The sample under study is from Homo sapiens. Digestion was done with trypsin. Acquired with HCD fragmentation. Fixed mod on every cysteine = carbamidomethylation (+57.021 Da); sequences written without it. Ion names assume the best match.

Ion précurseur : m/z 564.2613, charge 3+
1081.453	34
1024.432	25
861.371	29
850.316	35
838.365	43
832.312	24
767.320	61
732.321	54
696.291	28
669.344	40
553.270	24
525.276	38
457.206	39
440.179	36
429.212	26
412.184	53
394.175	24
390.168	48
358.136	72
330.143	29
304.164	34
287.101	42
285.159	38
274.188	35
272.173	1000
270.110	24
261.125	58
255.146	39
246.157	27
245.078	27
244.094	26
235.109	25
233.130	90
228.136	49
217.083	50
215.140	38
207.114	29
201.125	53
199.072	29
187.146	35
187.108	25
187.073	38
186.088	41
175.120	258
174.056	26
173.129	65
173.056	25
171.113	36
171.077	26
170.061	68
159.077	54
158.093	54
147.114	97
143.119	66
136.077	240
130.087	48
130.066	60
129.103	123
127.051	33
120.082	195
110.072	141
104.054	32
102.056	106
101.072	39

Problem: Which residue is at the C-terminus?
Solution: Arginine, written R.

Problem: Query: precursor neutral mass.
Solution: 1689.762 Da. Working: subtract the proton mass 1.00728 from the m/z, then multiply by 3.

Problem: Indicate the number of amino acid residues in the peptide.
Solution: Its length is 15 residues.

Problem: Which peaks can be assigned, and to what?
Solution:
y1 +R: 175.120
y2 +P: 272.173
y6: 732.321
y7 +E: 861.371
y8 +Y: 1024.432
b2 +GD: 173.056
b3 +N: 287.101
b4 +A: 358.136
b5 +V: 457.206
y1-NH3: 158.093
y2-NH3: 255.146
b5-NH3: 440.179
b6-NH3: 553.270
a4: 330.143
a5: 429.212
int AV-CO: 143.119
int AV: 171.113
int NA: 186.088
int TD-H2O: 199.072
int TD: 217.083
int PY-CO: 233.130
int DE: 245.078
int PY: 261.125
int NAV: 285.159
int PYE: 390.168
imm(E): 102.056
imm(Y): 136.077

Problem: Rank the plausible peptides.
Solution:
1. GDNAVIPYETDEDPR	0.99

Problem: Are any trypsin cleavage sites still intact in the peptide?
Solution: No.

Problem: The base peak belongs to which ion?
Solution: The peak at m/z 272.173 is assigned to y2, which represents the last 2 residues (PR), charge 1+.